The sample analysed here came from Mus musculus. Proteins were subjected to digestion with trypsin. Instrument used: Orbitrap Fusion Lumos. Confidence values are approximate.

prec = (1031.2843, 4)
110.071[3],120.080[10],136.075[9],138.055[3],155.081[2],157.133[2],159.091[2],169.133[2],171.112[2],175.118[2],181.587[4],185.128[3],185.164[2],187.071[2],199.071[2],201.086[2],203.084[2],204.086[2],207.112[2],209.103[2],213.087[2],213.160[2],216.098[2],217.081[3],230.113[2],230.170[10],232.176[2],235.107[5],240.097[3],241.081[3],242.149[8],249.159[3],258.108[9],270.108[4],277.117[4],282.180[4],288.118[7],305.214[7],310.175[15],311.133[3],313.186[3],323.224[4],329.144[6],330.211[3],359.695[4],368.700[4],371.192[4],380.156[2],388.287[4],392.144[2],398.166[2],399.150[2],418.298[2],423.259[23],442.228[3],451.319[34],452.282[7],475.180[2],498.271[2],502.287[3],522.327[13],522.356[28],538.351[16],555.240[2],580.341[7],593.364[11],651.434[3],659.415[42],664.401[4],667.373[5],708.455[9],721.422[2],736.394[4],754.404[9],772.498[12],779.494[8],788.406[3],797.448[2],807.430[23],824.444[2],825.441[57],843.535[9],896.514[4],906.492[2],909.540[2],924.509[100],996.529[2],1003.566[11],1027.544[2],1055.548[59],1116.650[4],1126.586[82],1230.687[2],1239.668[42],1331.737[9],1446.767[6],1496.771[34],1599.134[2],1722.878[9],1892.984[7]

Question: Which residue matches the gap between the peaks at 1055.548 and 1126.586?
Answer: They sit 71.038 apart, and that matches alanine (A) (residue mass 71.037).

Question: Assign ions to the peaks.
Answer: 451.319 y1, 522.356 y2, 659.415 y3, 330.211 y3++, 772.498 y4, 843.535 y5, 1003.566 y6, 502.287 y6++, 1116.650 y7, 1230.687 y8, 1331.737 y9, 1446.767 y10, 788.406 y11++, 1722.878 y12, 1892.984 y14, 996.529 y15++, 452.282 b1, 580.341 b2, 667.373 b3, 754.404 b4, 825.441 b5, 924.509 b6, 1055.548 b7, 1126.586 b8, 1239.668 b9, 1496.771 b11, 736.394 b4-H2O, 807.430 b5-H2O, 906.492 b6-H2O, 797.448 a5, 896.514 a6, 157.133 internal-AL-CO, 171.112 internal-AV, 185.128 internal-AL, 185.164 internal-LV-CO, 199.071 internal-SE-H2O, 201.086 internal-EA, 203.084 internal-MA, 207.112 internal-AY-CO, 209.103 internal-HA, 213.160 internal-LV, 216.098 internal-QS, 217.081 internal-SE, 230.113 internal-QE-CO, 235.107 internal-AY, 240.097 internal-QE-H2O, 242.149 internal-LQ, 258.108 internal-QE, 270.108 internal-EAS-H2O, 277.117 internal-FE, 288.118 internal-EAS, 311.133 internal-QEA-H2O, 313.186 internal-ALQ, 329.144 internal-QEA, 371.192 internal-LQE, 392.144 internal-FED, 442.228 internal-ALQE, 110.071 immonium H, 120.080 immonium F, 136.075 immonium Y, 305.214 intact tag

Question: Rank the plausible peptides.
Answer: {"(tmtpro)-FQSSAVMALQEASEAYLVGLFEDTNLC(cam)AIHAK(tmtpro)": "99%"}

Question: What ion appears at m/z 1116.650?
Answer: m/z 1116.650: y7, the last 7 residues (LCAIHAK), charge 1+.

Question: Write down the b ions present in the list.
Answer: b1, b2, b3, b4, b5, b6, b7, b8, b9 and b11.